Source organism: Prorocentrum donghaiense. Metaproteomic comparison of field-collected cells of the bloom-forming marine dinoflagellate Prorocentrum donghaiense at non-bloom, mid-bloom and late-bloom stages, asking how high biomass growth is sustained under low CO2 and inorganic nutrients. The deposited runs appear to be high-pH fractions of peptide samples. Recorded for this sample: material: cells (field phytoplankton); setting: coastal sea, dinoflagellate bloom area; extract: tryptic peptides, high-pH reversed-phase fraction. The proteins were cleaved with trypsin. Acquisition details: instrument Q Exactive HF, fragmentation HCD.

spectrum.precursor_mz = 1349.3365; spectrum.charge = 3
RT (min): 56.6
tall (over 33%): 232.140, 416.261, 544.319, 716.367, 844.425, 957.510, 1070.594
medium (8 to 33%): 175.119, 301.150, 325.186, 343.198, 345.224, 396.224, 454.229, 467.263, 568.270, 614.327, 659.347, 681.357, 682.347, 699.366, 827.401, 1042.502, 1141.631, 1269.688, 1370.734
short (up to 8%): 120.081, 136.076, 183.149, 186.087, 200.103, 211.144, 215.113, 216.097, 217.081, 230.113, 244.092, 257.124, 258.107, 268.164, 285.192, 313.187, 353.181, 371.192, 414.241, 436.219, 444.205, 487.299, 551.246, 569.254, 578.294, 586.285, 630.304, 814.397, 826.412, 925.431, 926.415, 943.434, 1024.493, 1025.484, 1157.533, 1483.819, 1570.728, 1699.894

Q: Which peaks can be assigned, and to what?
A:
Imm-F	120.081
Imm-Y	136.076
y(1)	175.119
internal PL-CO	183.149
internal GQ	186.087
internal QA	200.103
internal PL	211.144
y(2)-NH3	215.113
internal TN	216.097
internal SE	217.081
a(3)	230.113
y(2)	232.140
internal DQ	244.092
internal GQA	257.124
b(3)	258.107
internal PLG	268.164
internal TQA	301.150
internal QAI	313.187
a(4)	343.198
y(3)	345.224
b(4)-H2O	353.181
b(4)	371.192
internal QPLG	396.224
y(4)	416.261
internal TNID	444.205
b(5)-H2O	454.229
internal PLGQA	467.263
y(5)	487.299
y(6)	544.319
b(6)-H2O	568.270
b(6)-NH3	569.254
b(6)	586.285
internal PLGQAF	614.327
y(7)	659.347
b(7)-H2O	681.357
b(7)	699.366
y(8)	716.367
b(8)	814.397
y(9)-H2O	826.412
y(9)-NH3	827.401
y(9)	844.425
b(9)-H2O	925.431
b(9)-NH3	926.415
b(9)	943.434
y(10)	957.510
b(10)-H2O	1024.493
b(10)-NH3	1025.484
b(10)	1042.502
y(11)	1070.594
y(12)	1141.631
b(11)	1157.533
y(13)	1269.688
y(14)	1370.734
y(15)	1483.819
b(15)	1570.728
y(17)	1699.894

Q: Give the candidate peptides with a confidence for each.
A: EAGITNIDEVDGLDQPLGQAFYSELTQAIIQGDGAAIGR - 99%